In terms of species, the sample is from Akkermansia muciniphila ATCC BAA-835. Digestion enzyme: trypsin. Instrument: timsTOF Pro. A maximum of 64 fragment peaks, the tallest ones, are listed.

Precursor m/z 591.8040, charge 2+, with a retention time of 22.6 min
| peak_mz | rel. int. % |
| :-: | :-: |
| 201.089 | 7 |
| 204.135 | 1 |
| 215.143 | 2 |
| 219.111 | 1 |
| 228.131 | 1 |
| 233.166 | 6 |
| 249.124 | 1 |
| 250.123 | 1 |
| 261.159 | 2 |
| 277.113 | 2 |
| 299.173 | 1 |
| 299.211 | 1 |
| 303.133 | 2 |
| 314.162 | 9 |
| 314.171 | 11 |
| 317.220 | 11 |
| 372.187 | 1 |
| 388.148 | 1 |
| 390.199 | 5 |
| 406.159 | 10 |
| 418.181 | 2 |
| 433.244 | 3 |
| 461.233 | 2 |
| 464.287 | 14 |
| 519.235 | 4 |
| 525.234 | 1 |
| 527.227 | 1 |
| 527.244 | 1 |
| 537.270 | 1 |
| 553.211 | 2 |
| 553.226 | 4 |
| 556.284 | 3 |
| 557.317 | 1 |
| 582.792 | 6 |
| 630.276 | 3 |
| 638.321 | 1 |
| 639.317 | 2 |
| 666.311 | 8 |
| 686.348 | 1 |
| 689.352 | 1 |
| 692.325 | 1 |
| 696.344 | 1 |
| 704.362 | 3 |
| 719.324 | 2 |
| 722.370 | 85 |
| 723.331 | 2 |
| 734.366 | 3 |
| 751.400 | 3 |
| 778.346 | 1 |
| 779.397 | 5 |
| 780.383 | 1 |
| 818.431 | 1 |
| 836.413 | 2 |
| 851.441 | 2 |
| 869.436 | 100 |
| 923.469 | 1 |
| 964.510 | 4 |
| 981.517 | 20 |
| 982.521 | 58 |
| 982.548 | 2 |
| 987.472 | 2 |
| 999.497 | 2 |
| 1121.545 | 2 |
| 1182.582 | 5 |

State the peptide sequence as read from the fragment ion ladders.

The neutral mass is 1181.593 Da for the 2+ precursor at m/z 591.8040.

y ladder as read from the C-terminus, with water plus a proton (19.018) as the base:
y2 204.135: +185.117 = perhaps G + K (order unknown)
y3 317.220: +113.085 = L/I
y4 464.287: +147.067 = F
y6 722.370: +258.083 = possibly E + E
y7 869.436: +147.066 = F
y8 982.521: +113.085 = L/I
Beyond the last y ion, up to the whole peptide (MH+): 200.08 = perhaps A + E (order unknown)

b series, N-terminal end first, starting from the mass of a proton (1.007):
b2 201.089: +200.082 = perhaps A + E (order unknown)
b3 314.171: +113.082 = L/I
b4 461.233: +147.062 = F
b6 719.324: +258.091 = possibly E + E

Combined: <200.082>LF<258.091>FL<185.117>. These steps give only the mass of each gap. Each L may be isoleucine.

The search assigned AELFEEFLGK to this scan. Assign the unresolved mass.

200.082: AE, 200.080 by calculation
258.091: EE, 258.085 by calculation
185.117: GK, 185.116 by calculation
Peptide mass: 1181.597 Da (calculated).

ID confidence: 99%
Peaks accounted for: 201.089 b2; 204.135 y2; 233.166 internal LF-28; 261.159 internal LF; 314.171 b3; 317.220 y3; 388.148 internal FEE-18; 390.199 internal ELF; 406.159 internal FEE; 433.244 a4; 461.233 b4; 464.287 y4; 553.226 internal FEEF; 556.284 y9(2+); 582.792 p-18(2+); 704.362 y6-18; 719.324 b6; 722.370 y6; 851.441 y7-18; 869.436 y7; 964.510 y8-18; 982.521 y8